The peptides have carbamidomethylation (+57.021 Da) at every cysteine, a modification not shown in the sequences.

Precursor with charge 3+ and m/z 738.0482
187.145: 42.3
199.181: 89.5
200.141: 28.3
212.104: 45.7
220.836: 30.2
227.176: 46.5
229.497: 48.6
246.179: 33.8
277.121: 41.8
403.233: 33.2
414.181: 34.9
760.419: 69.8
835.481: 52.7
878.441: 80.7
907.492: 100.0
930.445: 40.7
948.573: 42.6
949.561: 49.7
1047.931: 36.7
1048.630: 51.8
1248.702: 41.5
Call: LLNMLSEEVFEFGNETLVK, probability 90%
Modified residues: none
Elemental formula: C100H158N22O32S
Share of listed intensity explained: 37%
Backbone bonds with an ion: 5 of 18
Neutral mass: 2211.123 Da
Peak annotations: [(199.181, "a2"), (227.176, "b2"), (246.179, "y2"), (760.419, "y7"), (907.492, "y8"), (930.445, "b8")]

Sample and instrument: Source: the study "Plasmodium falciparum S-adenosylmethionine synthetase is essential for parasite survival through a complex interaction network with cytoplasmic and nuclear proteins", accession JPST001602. Conditions of this sample: organism: Plasmodium falciparum; strain: NF54; extract: streptavidin pull-down of biotinylated proteins; method: nanoLC-MS/MS Orbitrap Exploris 480 DDA positive mode. Enzymatic digestion was performed using trypsin. How were the ions fragmented? By HCD.